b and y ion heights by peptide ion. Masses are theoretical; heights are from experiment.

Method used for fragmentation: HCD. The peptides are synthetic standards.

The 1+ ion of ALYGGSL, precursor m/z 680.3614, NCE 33
132.102;25 y1, 185.128;96 b2, 219.134;62 y2, 276.155;28 y3, 333.177;33 y4,
348.192;27 b3, 405.213;31 b4, 462.235;13 b5, 496.240;100 y5, 549.267;15 b6,
609.324;7 y6

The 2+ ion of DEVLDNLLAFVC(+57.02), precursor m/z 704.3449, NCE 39
179.048;100 y1, 245.077;36 b2, 278.117;23 y2, 344.145;14 b3, 425.185;2 y3,
457.229;4 b4, 572.256;2 b5, 686.299;3 b6, 799.383;9 b7

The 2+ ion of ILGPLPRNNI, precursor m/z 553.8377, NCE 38
132.102;4 y1, 227.175;15 b2, 284.197;5 b3, 307.174;2 y5(2+), 381.250;2 b4,
412.243;8 y7(2+), 440.754;2 y8(2+), 516.289;3 y4, 613.342;66 y5, 726.426;9 y6,
823.478;16 y7, 880.500;100 y8, 993.584;15 y9

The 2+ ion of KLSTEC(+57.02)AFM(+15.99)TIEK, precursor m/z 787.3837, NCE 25
147.113;36 y1, 242.186;31 b2, 276.155;64 y2, 329.218;16 b3, 389.239;20 y3,
490.287;9 y4, 559.309;21 b5, 593.268;9 b10(2+), 637.323;10 y5, 719.339;6 b6,
723.336;30 y12(2+), 784.391;21 y6, 790.376;10 b7, 855.428;20 y7, 937.445;18 b8,
1015.459;47 y8, 1084.480;9 b9, 1144.501;24 y9, 1185.528;10 b10, 1298.612;29 b11,
1332.581;100 y11, 1427.655;23 b12, 1445.665;35 y12

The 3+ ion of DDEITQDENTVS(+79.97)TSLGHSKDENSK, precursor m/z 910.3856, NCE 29
231.061;38 b2, 348.188;6 y3, 360.104;100 b3, 473.188;15 b4, 477.230;6 y4,
574.235;13 b5, 592.257;10 y5, 735.317;12 y13(2+), 807.384;12 y7, 835.375;6 y15(2+),
892.397;11 y16(2+), 1001.465;11 y9, 1014.431;31 y18(2+), 1078.461;15 y19(2+), 1128.984;64 y20(2+),
1185.526;7 y21(2+)

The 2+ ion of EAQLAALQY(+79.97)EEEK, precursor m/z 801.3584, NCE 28
147.113;3 y1, 201.087;3 b2, 276.155;5 y2, 329.146;43 b3, 405.198;3 y3,
442.230;14 b4, 509.710;2 y7(2+), 513.267;14 b5, 534.241;6 y4, 545.229;1 y8(2+),
584.304;12 b6, 637.289;1 y10(2+), 697.388;5 b7, 701.319;3 y11(2+), 777.270;24 y5,
905.329;28 y6, 1018.413;65 y7, 1089.450;100 y8, 1160.487;88 y9, 1273.571;32 y10

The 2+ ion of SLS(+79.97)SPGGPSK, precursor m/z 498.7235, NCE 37
147.113;26 y1, 201.123;30 b2, 234.145;13 y2, 271.650;18 y6(2+), 331.198;41 y3,
388.219;24 y4, 445.241;27 y5, 542.293;100 y6, 629.325;22 y7, 796.324;12 y8

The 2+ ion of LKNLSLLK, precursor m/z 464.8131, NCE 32
147.113;31 y1, 242.186;14 b2, 260.197;22 y2, 356.229;9 b3, 373.281;8 y3,
408.271;33 y7(2+), 460.313;18 y4, 469.313;2 b4, 556.345;7 b5, 573.397;15 y5,
669.429;11 b6, 687.440;100 y6, 782.513;2 b7, 815.535;20 y7

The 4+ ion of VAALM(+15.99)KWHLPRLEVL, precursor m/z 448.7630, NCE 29
132.102;83 y1, 171.113;46 b2, 231.170;6 y2, 242.150;17 b3, 355.234;3 b4,
477.255;14 b8(2+), 488.801;4 y8(2+), 502.269;2 b5, 517.634;7 y12(3+), 521.294;96 b13(3+),
533.797;4 b9(2+), 541.313;18 y13(3+), 554.317;19 b14(3+), 564.992;34 y14(3+), 581.840;3 y9(2+),
645.888;7 y10(2+), 716.916;3 b12(2+), 719.405;18 y11(2+), 726.451;72 y6, 775.947;18 y12(2+),
781.437;100 b13(2+), 811.466;4 y13(2+), 816.444;2 b7, 839.535;8 y7, 953.503;2 b8,
976.594;5 y8

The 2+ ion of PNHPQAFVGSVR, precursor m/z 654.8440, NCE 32
175.119;6 y1, 212.103;6 b2, 349.162;33 b3, 418.241;3 y4, 480.767;16 y9(2+),
517.309;3 y5, 549.296;25 y10(2+), 606.318;7 y11(2+), 645.310;2 b6, 664.378;5 y6,
735.415;9 y7, 792.379;1 b7, 863.473;10 y8, 891.447;1 b8, 960.526;100 y9,
1035.501;1 b10, 1097.585;11 y10

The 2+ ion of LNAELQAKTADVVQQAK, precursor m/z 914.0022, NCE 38
147.113;19 y1, 218.150;30 y2, 228.134;100 b2, 299.171;67 b3, 346.208;16 y3,
428.214;42 b4, 474.267;18 y4, 541.298;7 b5, 573.336;22 y5, 669.357;6 b6,
672.404;19 y6, 740.394;7 b7, 787.431;7 y7, 858.468;18 y8, 959.516;29 y9,
1087.611;15 y10, 1155.600;6 b11, 1158.648;17 y11

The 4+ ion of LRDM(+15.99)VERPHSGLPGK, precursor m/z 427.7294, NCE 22
279.666;25 y6(2+), 301.187;75 y3, 384.198;50 b9(3+), 413.208;25 b10(3+), 432.216;50 b11(3+),
469.910;50 b12(3+), 521.268;50 b14(3+), 558.325;25 y6, 575.793;100 b9(2+), 647.820;25 b11(2+),
704.362;75 b12(2+)

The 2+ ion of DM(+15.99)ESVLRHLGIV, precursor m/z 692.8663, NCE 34
118.086;6 y1, 231.170;12 y2, 263.070;34 b2, 288.192;3 y3, 392.112;16 b3,
401.276;6 y4, 424.203;3 b7(2+), 479.144;10 b4, 492.732;35 b8(2+), 497.314;5 y9(2+),
538.335;9 y5, 549.274;27 b9(2+), 561.835;9 y10(2+), 577.785;100 b10(2+), 634.327;37 b11(2+),
635.353;21 y11(2+), 694.436;21 y6, 807.520;33 y7, 847.398;14 b7, 906.588;13 y8,
984.457;17 b8, 993.620;21 y9, 1097.541;3 b9, 1122.663;19 y10, 1154.562;4 b10

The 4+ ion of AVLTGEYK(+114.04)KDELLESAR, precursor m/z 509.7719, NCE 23
171.113;18 b2, 284.197;2 b3, 288.161;3 y5(2+), 333.188;8 y3, 385.245;1 b4,
462.231;20 y4, 530.785;1 y9(2+), 551.281;5 y13(3+), 575.315;8 y5, 584.964;20 y14(3+),
622.658;100 y15(3+), 651.854;2 y10(2+), 655.681;4 y16(3+), 688.399;2 y6, 731.383;4 b12(2+),
733.386;3 y11(2+), 734.372;1 b7, 826.418;13 y13(2+), 876.942;6 y14(2+)